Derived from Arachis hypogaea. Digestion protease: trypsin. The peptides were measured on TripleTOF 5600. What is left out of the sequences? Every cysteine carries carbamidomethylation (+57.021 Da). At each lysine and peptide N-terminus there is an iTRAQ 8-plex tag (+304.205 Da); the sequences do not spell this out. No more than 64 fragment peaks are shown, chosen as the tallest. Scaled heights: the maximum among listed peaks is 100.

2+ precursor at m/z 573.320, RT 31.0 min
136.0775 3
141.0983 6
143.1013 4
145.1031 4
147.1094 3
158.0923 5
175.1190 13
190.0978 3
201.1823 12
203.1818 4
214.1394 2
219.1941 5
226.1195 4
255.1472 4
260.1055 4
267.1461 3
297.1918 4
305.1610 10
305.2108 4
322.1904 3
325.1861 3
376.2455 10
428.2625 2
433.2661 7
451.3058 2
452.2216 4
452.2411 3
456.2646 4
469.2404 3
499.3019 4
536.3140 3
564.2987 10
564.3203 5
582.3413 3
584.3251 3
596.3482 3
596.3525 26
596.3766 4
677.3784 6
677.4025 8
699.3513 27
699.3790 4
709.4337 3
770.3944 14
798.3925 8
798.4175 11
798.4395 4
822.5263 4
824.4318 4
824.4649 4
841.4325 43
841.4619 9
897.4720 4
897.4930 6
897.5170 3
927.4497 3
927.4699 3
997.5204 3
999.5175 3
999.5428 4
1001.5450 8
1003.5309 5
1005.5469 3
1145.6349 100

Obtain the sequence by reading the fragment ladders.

The precursor has m/z 573.320 and charge 2+, which gives a neutral mass of 1144.625 Da.

y series, reading in from the C-terminus, initial value water plus a proton (19.018):
y1 175.1190: +156.1012 = R
y2 322.1904: +147.0714 = F
y4 582.3413: +260.1509 = a gap that could be F + L/I
y6 770.3944: +188.0531 = a gap that could be G + M
Between the last y ion and the whole peptide (MH+): 375.24 = A with the terminal +304.21

For the b series, read from the N-terminus and start from a proton (1.007):
b1 376.2455: +375.2382 = A with the terminal +304.21
b2 433.2661: +57.0206 = G
b3 564.3203: +131.0542 = M
b4 677.4025: +113.0822 = L/I
b5 824.4649: +147.0624 = F
Step from the last b ion to MH+ less water: 303.16 = a gap that could be F + R

The peptide that matches is AGMIFFR, with a calculated mass of 1144.637 Da. The mass differences alone cannot distinguish L from I.

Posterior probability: 99%
Peak annotations: {"y1-NH3": 158.0923, "y1": 175.1190, "y2-NH3": 305.1610, "whole tag": 305.2108, "y2": 322.1904, "b1": 376.2455, "b2": 433.2661, "y3-NH3": 452.2216, "a3": 536.3140, "b3": 564.3203, "y4": 582.3413, "b4": 677.4025, "y6": 770.3944, "b5": 824.4649}